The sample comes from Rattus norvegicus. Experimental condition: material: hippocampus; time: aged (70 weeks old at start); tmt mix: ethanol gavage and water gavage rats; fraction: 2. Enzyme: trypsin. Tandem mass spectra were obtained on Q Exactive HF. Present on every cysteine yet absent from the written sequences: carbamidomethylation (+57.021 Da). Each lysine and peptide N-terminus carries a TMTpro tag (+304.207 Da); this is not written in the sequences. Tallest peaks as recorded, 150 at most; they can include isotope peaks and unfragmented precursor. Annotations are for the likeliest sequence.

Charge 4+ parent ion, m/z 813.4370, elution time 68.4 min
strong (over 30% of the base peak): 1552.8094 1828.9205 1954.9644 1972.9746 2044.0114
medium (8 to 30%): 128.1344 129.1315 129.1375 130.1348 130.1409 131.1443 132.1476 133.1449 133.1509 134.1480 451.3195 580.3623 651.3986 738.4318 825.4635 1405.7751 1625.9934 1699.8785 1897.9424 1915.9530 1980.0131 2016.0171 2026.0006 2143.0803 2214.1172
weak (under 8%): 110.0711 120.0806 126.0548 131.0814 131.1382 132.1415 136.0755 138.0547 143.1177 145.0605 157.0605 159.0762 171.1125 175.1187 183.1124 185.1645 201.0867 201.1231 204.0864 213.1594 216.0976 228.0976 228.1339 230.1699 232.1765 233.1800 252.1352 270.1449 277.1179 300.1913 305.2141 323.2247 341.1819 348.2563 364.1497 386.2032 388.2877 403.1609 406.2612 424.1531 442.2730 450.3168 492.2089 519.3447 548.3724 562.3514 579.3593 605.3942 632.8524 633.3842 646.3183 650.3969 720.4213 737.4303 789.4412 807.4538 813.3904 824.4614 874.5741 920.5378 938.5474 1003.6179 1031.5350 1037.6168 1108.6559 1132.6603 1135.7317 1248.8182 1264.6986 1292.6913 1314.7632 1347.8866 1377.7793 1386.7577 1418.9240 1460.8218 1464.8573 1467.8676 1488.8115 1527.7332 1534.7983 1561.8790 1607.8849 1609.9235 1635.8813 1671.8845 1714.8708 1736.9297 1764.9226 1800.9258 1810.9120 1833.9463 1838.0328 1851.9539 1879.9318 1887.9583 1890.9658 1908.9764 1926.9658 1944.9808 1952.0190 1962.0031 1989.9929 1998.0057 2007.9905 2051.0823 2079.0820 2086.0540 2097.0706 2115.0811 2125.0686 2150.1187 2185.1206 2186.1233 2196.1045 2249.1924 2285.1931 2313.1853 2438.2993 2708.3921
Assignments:
451.32: y1
580.36: y2
651.40: y3
738.43: y4
825.46: y5
938.55: y6
1037.62: y7
1108.66: y8
442.27: b1
874.57: b2
1003.62: b3
1132.66: b4
1292.69: b5
1405.78: b6
1552.81: b7
1699.88: b8
1828.92: b9
1915.95: b10
1972.97: b11
2044.01: b12
2143.08: b13
2214.12: b14
2313.19: b15
562.35: y2-H2O
633.38: y3-H2O
720.42: y4-H2O
807.45: y5-H2O
920.54: y6-H2O
1488.81: b7-CH4SO
1534.80: b7-H2O
1635.88: b8-CH4SO
1764.92: b9-CH4SO
1810.91: b9-H2O
1851.95: b10-CH4SO
1897.94: b10-H2O
1908.98: b11-CH4SO
1954.96: b11-H2O
1980.01: b12-CH4SO
2026.00: b12-H2O
2079.08: b13-CH4SO
2125.07: b13-H2O
2150.12: b14-CH4SO
2196.10: b14-H2O
2249.19: b15-CH4SO
1264.70: a5
1377.78: a6
1671.88: a8
1800.93: a9
1887.96: a10
1944.98: a11
2016.02: a12
2115.08: a13
2186.12: a14
2285.19: a15
131.08: internal-SA-CO
143.12: internal-AV-CO
145.06: internal-SG
159.08: internal-SA
171.11: internal-AV
183.11: internal-LS-H2O
185.16: internal-VL-CO
201.09: internal-AE
201.12: internal-LS
213.16: internal-VL
216.10: internal-SGA
228.13: internal-GAV
277.12: internal-FE
300.19: internal-VLS
364.15: internal-FES
424.15: internal-M(+15.99)FE
110.07: Imm-H
120.08: Imm-F
305.21: whole tag
128.13: tag reporter
129.13: tag reporter
129.14: tag reporter
130.13: tag reporter
130.14: tag reporter
131.14: tag reporter
131.14: tag reporter
132.14: tag reporter
132.15: tag reporter
133.14: tag reporter
133.15: tag reporter
134.15: tag reporter
Rank 1: HKEECLM(+15.99)FESGAVAVLSSAEK (high, 99%)
Modifications: oxidation on M7 | Chemical formula: C123[13C]21H235N29[15N]6O44S2 | Theoretical neutral mass: 3249.7195 Da | Matched intensity: 92% | Bonds covered: 20 of 20 | Observed mass: 3249.719 Da | Order taken from the database: none